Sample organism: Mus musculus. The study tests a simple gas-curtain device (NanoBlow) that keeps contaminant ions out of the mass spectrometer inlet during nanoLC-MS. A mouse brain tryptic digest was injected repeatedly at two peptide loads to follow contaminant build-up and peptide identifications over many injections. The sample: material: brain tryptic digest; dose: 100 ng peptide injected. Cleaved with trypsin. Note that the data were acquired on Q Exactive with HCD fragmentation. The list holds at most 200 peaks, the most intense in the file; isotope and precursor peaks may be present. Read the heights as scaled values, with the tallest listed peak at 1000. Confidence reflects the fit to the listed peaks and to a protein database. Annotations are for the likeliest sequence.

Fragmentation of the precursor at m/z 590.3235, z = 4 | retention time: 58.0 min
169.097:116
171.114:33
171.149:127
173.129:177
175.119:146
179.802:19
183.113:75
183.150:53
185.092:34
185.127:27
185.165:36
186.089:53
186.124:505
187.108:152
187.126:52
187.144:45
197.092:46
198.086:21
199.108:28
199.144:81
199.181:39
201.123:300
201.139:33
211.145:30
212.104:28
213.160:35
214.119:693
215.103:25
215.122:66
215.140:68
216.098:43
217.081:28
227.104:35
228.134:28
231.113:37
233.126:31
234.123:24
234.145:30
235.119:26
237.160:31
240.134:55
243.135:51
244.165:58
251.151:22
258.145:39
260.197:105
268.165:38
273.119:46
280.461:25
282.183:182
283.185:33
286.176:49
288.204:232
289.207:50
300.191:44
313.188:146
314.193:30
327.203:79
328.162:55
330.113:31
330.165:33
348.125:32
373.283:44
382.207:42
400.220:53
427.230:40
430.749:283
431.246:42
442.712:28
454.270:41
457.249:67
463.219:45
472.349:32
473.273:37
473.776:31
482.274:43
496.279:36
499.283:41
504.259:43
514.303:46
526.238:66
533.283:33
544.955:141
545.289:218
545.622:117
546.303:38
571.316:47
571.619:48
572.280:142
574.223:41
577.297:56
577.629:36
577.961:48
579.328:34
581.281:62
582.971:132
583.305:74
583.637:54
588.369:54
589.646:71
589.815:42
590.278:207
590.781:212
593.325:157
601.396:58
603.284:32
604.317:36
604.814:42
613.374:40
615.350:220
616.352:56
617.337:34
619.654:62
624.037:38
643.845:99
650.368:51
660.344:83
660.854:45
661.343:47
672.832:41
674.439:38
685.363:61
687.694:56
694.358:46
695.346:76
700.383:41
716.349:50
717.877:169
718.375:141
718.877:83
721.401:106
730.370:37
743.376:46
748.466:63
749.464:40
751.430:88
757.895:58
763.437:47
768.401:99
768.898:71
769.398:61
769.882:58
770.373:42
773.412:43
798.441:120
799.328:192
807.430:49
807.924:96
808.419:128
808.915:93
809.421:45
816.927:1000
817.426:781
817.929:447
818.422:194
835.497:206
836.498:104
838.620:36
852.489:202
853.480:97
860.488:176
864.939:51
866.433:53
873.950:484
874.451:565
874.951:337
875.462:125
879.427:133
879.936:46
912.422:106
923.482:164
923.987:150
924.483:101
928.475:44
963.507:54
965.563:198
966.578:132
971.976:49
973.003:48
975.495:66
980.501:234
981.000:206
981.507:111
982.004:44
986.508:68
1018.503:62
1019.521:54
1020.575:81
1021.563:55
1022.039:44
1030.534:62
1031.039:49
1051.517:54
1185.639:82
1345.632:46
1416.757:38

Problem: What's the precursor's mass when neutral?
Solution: With 1.00728 as the proton mass, (m/z − 1.00728) × 4 = 2357.265 Da.

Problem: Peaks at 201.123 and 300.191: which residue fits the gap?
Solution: The step is 99.068; valine (V) has residue mass 99.068 and matches it.

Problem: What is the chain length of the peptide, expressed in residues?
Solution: 21 residues long.

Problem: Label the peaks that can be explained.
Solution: y1 +R = 175.119, y2 +I = 288.204, y4 +PE = 514.303, y5 +T = 615.350, y6 +D = 730.370, y9 +PHS = 1051.517, y10²⁺ +R = 604.317, y11²⁺ +I = 660.854, y12²⁺ +N = 717.877, y13²⁺ +T = 768.401, y14²⁺ +P = 816.927, y14³⁺ = 544.955, y15²⁺ +N = 873.950, y15³⁺ = 582.971, y16²⁺ +V = 923.482, y17²⁺ +N = 980.501, b2 +IS = 201.123, b3 +V = 300.191, y3-NH3 = 400.220, y14-H2O²⁺ = 807.924, y14-NH3²⁺ = 808.419, y15-H2O²⁺ = 864.939, b2-H2O = 183.113, b3-H2O = 282.183, b5-NH3 = 496.279, a2 = 173.129, int SVV-H2O = 268.165, int SVV = 286.176, int VVN = 313.188, int NVN = 328.162, int VNVN = 427.230, b3-H2O iso1 = 283.185, y2 iso1 = 289.207, int VVN iso1 = 314.193, y14³⁺ iso1 = 545.289, y14³⁺ iso2 = 545.622, y15³⁺ iso1 = 583.305, y15³⁺ iso2 = 583.637, y10²⁺ iso1 = 604.814, y5 iso1 = 616.352, y12²⁺ iso1 = 718.375, y12²⁺ iso2 = 718.877, y13²⁺ iso1 = 768.898, y13²⁺ iso2 = 769.398, y14-NH3²⁺ iso1 = 808.915, y14-NH3²⁺ iso2 = 809.421, y14²⁺ iso1 = 817.426, y14²⁺ iso2 = 817.929, y15²⁺ iso1 = 874.451, y15²⁺ iso2 = 874.951, y16²⁺ iso1 = 923.987, y16²⁺ iso2 = 924.483, y17²⁺ iso1 = 981.000, y17²⁺ iso2 = 981.507, y17²⁺ iso3 = 982.004

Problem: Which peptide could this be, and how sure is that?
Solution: ISVVNVNPTNIRPHSDTPEIR
ID confidence: very high
Another precursor seems to contribute: ASGQSFEVILK (2+, m/z 589.82): b3 = 216.098, y2 = 260.197, y3 = 373.283, y4 = 472.349, y5 = 601.396, y6 = 748.466, y7 = 835.497, y9 = 1020.575